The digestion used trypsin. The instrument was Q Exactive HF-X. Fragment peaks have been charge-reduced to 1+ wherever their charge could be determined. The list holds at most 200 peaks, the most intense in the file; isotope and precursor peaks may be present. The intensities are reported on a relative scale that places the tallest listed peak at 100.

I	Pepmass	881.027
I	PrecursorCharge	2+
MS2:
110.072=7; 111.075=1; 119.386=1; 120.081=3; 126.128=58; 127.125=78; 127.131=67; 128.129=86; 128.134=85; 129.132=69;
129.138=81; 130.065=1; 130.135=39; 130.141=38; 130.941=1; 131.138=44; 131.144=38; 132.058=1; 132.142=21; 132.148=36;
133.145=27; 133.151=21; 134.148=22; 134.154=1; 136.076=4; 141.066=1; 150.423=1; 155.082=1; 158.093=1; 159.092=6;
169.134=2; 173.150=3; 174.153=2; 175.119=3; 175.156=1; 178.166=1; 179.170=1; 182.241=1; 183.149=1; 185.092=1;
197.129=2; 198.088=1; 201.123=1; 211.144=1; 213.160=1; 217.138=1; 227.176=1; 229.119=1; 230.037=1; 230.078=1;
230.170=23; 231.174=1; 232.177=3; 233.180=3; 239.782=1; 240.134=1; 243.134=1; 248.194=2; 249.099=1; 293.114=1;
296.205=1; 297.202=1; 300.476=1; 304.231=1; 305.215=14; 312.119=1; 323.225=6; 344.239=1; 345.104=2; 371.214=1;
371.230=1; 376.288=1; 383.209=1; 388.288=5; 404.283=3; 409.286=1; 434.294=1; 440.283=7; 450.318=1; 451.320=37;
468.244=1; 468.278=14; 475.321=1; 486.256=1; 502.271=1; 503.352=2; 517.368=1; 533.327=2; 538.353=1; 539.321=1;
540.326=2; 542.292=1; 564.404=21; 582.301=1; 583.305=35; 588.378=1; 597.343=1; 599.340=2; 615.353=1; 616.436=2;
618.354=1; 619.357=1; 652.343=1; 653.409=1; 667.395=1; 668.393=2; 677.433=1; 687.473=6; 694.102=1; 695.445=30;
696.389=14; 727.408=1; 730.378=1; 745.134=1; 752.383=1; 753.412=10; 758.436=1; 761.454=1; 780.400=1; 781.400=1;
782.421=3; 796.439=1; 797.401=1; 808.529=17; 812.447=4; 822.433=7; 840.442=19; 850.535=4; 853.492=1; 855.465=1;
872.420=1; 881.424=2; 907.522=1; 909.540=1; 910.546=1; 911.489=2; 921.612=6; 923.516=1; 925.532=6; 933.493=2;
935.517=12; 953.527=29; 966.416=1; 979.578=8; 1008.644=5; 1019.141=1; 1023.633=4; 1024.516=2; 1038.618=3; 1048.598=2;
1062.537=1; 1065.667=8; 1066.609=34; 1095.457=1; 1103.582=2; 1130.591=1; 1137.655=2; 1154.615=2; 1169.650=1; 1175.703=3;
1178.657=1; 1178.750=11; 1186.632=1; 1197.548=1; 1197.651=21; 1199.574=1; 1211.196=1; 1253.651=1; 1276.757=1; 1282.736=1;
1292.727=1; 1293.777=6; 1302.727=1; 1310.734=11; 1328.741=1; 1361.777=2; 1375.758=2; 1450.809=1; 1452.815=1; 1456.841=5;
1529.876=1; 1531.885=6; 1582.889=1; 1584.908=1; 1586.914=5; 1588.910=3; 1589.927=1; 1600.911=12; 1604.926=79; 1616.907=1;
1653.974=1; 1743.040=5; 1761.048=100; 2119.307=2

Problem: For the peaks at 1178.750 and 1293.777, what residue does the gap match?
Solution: Observed difference: 115.027. Matching residue: aspartate (D). Residue mass: 115.027.

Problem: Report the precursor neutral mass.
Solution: The neutral mass is 1760.039 Da, from (m/z − 1.00728) × 2.

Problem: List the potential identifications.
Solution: (+304.21)-YDLGSLIMLK(+304.21)
Estimated probability: 99%

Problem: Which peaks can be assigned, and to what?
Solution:
m/z 126.128: reporter ion
m/z 127.125: reporter ion
m/z 127.131: reporter ion
m/z 128.129: reporter ion
m/z 128.134: reporter ion
m/z 129.132: reporter ion
m/z 129.138: reporter ion
m/z 130.135: reporter ion
m/z 130.141: reporter ion
m/z 131.138: reporter ion
m/z 131.144: reporter ion
m/z 132.142: reporter ion
m/z 132.148: reporter ion
m/z 133.145: reporter ion
m/z 133.151: reporter ion
m/z 134.148: reporter ion
m/z 134.154: reporter ion
m/z 136.076: imm(Y)
m/z 201.123: int(SL)
m/z 227.176: int(LI)
m/z 229.119: int(DL)
m/z 305.215: cleaved tag
m/z 371.230: int(LGSL)
m/z 434.294: y1-NH3+
m/z 440.283: a1+
m/z 451.320: y1+
m/z 468.278: b1+
m/z 564.404: y2+
m/z 583.305: b2+
m/z 668.393: a3+
m/z 677.433: y3-H2O+
m/z 695.445: y3+
m/z 696.389: b3+
m/z 753.412: b4+
m/z 808.529: y4+
m/z 812.447: a5+
m/z 822.433: b5-H2O+
m/z 840.442: b5+
m/z 921.612: y5+
m/z 925.532: a6+
m/z 935.517: b6-H2O+
m/z 953.527: b6+
m/z 1008.644: y6+
m/z 1038.618: a7+
m/z 1048.598: b7-H2O+
m/z 1065.667: y7+
m/z 1066.609: b7+
m/z 1169.650: a8+
m/z 1178.750: y8+
m/z 1197.651: b8+
m/z 1276.757: y9-NH3+
m/z 1282.736: a9+
m/z 1292.727: b9-H2O+
m/z 1293.777: y9+
m/z 1310.734: b9+
m/z 1761.048: p+

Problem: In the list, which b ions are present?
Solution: b1, b2, b3, b4, b5, b6, b7, b8 and b9.

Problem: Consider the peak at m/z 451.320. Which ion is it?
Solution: For m/z 451.320, the assignment is y1+: the last residue (K), charge 1+.